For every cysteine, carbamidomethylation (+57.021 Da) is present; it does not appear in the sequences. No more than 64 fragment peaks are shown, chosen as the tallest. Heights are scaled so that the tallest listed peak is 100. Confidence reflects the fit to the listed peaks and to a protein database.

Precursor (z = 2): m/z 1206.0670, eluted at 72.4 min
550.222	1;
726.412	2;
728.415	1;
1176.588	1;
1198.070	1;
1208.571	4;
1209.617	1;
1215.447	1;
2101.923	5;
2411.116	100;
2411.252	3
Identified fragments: 550.22 y4; 2101.92 y20; 726.41 b7; 2411.12 precursor
ID: VPIPGYVGASGDTYANLADMEN(+0.98)R
Assignment confidence: low, 45%
Close rivals: VPIPGYVGASGDTYAN(+0.98)LADMENR (very low, 5%)
Localization is not certain.

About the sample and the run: Organism of origin: Flavobacterium johnsoniae. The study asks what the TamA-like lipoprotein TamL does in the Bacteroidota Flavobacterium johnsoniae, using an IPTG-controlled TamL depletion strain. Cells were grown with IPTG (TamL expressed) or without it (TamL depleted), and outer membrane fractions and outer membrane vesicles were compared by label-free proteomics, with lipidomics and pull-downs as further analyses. Outer membrane or OMV proteins digested by FASP with trypsin; nanoLC (C18 Aurora 25 cm, 60 min gradient) on timsTOF Pro with DDA-PASEF. Sample details: medium: CYE medium. Proteins were digested with trypsin. The spectra were recorded on timsTOF Pro.